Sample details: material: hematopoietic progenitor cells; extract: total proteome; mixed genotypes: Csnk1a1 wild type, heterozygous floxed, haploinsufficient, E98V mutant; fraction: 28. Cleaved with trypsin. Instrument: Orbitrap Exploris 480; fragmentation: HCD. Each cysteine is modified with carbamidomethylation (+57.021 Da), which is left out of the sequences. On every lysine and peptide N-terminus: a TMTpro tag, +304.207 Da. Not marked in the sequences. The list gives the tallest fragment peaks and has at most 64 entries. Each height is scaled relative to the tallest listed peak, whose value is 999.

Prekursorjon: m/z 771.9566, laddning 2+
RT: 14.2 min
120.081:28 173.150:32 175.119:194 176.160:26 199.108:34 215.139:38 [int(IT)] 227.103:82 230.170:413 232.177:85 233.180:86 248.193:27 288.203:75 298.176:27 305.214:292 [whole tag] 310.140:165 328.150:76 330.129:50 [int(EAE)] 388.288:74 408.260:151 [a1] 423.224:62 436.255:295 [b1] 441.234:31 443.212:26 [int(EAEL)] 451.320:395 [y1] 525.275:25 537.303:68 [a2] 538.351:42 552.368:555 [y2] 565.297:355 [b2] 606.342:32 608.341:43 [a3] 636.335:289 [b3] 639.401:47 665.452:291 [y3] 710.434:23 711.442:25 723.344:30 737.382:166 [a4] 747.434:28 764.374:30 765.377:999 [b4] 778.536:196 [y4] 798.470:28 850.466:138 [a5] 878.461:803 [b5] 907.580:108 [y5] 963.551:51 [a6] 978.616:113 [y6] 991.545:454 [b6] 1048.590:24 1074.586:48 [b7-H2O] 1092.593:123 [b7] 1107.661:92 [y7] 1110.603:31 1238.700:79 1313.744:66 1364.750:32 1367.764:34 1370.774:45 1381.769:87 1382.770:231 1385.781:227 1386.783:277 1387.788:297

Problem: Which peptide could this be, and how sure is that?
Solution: MEAELITK, confident, 99%

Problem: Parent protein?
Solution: Negative elongation factor B (Nelfb, Q8C4Y3), residues 365 to 372.

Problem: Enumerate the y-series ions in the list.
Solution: y1, y2, y3, y4, y5, y6 and y7.

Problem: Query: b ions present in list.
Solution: b1, b2, b3, b4, b5, b6 and b7.

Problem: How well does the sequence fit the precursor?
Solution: Calculated m/z: 771.9565; error: +0.2 ppm.